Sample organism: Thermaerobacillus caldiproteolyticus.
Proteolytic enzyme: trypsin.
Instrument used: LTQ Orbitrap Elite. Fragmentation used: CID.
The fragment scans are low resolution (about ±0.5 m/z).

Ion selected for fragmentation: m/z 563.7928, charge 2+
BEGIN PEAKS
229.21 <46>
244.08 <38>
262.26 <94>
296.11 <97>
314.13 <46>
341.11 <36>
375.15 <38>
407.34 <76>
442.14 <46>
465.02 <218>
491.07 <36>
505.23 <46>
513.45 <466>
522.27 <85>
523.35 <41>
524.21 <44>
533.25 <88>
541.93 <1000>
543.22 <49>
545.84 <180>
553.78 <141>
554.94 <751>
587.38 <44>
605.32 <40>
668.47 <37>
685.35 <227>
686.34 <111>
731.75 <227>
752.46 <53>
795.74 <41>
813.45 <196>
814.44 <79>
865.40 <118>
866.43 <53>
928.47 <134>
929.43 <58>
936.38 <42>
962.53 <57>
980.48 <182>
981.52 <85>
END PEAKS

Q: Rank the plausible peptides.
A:
1. TPDKYFLDK	high

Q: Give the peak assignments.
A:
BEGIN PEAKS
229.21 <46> ?
244.08 <38> y2-H2O
262.26 <94> y2
296.11 <97> b3-H2O
314.13 <46> b3
341.11 <36> ?
375.15 <38> y3
407.34 <76> y6 2+
442.14 <46> b4
465.02 <218> y7 2+
491.07 <36> ?
505.23 <46> y4-NH3
513.45 <466> y8 2+
522.27 <85> y4
523.35 <41> ?
524.21 <44> ?
533.25 <88> ?
541.93 <1000> ?
543.22 <49> ?
545.84 <180> ?
553.78 <141> ?
554.94 <751> precursor-H2O 2+
587.38 <44> b5-H2O
605.32 <40> b5
668.47 <37> ?
685.35 <227> y5
686.34 <111> y5 isotope
731.75 <227> ?
752.46 <53> b6
795.74 <41> ?
813.45 <196> y6
814.44 <79> y6 isotope
865.40 <118> b7
866.43 <53> b7 isotope
928.47 <134> y7
929.43 <58> y7 isotope
936.38 <42> ?
962.53 <57> b8-H2O
980.48 <182> b8
981.52 <85> b8 isotope
END PEAKS

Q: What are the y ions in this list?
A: y2, y3, y4, y5, y6, y7 and y8.

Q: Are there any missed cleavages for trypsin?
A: 1 altogether: after K4.